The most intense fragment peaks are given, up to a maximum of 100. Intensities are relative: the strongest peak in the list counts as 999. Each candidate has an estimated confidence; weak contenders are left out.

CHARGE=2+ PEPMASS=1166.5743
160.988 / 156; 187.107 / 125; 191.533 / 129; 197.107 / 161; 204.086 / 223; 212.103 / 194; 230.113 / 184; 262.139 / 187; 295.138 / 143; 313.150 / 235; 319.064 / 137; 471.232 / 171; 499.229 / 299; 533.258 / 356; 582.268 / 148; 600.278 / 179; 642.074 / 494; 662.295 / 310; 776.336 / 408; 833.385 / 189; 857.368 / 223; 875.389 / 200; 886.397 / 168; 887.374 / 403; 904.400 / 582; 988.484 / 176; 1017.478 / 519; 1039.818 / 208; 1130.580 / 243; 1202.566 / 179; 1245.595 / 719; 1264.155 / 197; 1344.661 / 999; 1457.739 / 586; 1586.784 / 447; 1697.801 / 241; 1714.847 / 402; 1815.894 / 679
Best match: AGTTWTQEIVDLIQNEGDVDK
Est. probability: 0.99
Mods: none; Chemical formula: C100H158N26O38; Calculated mass: 2331.1230 Da; Error: +4.7 ppm; Source protein: Sulfotransferase (SULT1C4, A0A8C0YZR2); Position in protein: 56-76; Organism: Canis lupus; Precursor neutral mass: 2331.134 Da
Fragment ions: y12 at 1344.66, y11 at 1245.60, y16 at 1815.89, y13 at 1457.74, y8 at 904.40, y9 at 1017.48, y14 at 1586.78, y7 at 776.34, y8-NH3 at 887.37, y15 at 1714.85, y5 at 533.26, y6 at 662.30, b5-H2O at 499.23, b4-H2O at 313.15, b8-H2O at 857.37, b8 at 875.39, b3-H2O at 212.10, y2 at 262.14, b3 at 230.11, b6-H2O at 600.28, b11 at 1202.57, y8-H2O at 886.40

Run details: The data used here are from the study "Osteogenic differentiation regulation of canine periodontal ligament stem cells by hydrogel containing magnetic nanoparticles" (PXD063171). organism=Canis lupus lupus. Sample details: material: periodontal ligament stem cells. Digested with trypsin. The data come from Q Exactive.